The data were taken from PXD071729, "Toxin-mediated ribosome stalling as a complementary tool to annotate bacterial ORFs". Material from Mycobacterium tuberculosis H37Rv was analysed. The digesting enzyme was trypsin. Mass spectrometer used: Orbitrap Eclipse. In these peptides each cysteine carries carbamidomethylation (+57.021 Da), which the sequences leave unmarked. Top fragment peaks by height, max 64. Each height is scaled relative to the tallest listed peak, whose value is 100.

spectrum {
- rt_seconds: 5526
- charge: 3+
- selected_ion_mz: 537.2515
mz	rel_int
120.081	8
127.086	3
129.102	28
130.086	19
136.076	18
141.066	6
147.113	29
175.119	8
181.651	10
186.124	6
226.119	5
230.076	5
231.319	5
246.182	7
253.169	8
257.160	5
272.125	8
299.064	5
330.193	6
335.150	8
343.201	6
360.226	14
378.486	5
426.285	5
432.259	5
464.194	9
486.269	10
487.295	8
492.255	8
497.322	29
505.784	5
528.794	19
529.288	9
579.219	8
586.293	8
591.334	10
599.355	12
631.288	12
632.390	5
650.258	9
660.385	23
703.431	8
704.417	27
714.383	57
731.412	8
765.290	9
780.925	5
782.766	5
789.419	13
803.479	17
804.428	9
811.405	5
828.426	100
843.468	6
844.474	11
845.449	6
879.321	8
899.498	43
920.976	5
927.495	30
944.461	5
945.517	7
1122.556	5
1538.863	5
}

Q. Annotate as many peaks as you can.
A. {"120.081": "b2-NH3(2+)", "136.076": "imm(Y)", "175.119": "y1", "335.150": "y2", "426.285": "b4", "464.194": "y3", "497.322": "b5", "579.219": "y4", "632.390": "a6", "650.258": "y5", "660.385": "b6", "703.431": "a7", "714.383": "b7-NH3", "731.412": "b7", "765.290": "y6", "828.426": "b8-NH3", "879.321": "y7"}

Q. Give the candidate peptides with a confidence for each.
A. RVVAAYANDADECR [0.99]
Further peaks fit a co-eluting peptide: LRSEIDNVK, 2+, precursor 537.30. Ions: y1 147.113, y2 246.182, y3 360.226, b4 486.269, b5 599.355, b8 927.495